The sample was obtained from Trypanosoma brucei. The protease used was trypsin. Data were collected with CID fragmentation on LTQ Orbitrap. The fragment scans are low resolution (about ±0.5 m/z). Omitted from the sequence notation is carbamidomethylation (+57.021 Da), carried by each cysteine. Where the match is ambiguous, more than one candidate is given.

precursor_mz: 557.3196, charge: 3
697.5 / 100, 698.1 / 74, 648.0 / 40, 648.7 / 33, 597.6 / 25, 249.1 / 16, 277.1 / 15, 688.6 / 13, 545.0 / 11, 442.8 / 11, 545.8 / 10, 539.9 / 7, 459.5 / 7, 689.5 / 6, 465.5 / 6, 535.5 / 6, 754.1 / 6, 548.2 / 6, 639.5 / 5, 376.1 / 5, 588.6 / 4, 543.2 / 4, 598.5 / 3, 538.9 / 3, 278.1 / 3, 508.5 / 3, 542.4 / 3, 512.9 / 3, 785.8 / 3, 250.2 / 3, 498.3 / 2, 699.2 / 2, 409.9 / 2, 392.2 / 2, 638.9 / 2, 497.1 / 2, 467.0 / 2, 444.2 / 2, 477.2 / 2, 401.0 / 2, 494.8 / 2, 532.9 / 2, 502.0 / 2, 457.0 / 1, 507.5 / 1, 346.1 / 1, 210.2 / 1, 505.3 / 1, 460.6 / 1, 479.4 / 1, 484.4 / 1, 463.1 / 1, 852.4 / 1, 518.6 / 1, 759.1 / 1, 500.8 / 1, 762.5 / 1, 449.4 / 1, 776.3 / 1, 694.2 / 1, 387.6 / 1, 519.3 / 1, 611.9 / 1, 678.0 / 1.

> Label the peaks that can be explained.
249.1 [a2 or y4++]; 277.1 [b2]; 376.1 [b3]; 409.9 [b7++]; 597.6 [y11++ or y5]; 648.0 [y12++]; 688.6 [y13-H2O++]; 697.5 [y13++]

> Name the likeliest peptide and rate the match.
YLVTGQRPSATLVHK
Estimated confidence: 0.99

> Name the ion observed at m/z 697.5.
The ion at m/z 697.5 is y13++, corresponding to the last 13 residues (VTGQRPSATLVHK), charge 2+.